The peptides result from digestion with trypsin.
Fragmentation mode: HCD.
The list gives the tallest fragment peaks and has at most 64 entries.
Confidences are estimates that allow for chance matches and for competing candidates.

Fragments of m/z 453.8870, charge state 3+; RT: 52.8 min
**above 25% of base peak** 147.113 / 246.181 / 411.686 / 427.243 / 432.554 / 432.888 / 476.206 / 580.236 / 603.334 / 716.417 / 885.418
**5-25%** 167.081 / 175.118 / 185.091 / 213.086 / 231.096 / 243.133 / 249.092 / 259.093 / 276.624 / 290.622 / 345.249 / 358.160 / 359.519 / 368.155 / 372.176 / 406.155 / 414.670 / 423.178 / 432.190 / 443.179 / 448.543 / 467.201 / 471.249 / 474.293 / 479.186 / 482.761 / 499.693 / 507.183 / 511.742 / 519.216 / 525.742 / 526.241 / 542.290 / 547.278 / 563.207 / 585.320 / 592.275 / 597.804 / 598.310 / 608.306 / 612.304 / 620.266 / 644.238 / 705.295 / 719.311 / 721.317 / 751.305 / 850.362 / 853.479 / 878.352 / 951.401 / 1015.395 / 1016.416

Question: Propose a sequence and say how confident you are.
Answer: {"M[Oxidation]ETEHIEEVVK": "99%"}

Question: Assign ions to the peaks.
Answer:
147.113 y1
213.086 b2-CH4SO
246.181 y2
249.092 a2
345.249 y3
358.160 internal EEV
368.155 internal TEH
372.176 internal IEE
427.243 y7^2
432.554 prec-CH4SO^3
432.888 prec-CH4SO^3 13C
443.179 b4-CH4SO
474.293 y4
482.761 y8-H2O^2
507.183 b4
542.290 y9^2
580.236 b5-CH4SO
585.320 y5-H2O
597.804 y10-H2O^2
603.334 y5
644.238 b5
716.417 y6
853.479 y7
951.401 b8-CH4SO
1015.395 b8

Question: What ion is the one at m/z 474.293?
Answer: That peak, m/z 474.293, is y4: the last 4 residues (EVVK), charge 1+.

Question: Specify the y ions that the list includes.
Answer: y1, y2, y3, y4, y5, y6, y7 and y9.

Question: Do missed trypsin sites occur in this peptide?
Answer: The peptide contains none.

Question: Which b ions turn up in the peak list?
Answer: b4, b5 and b8.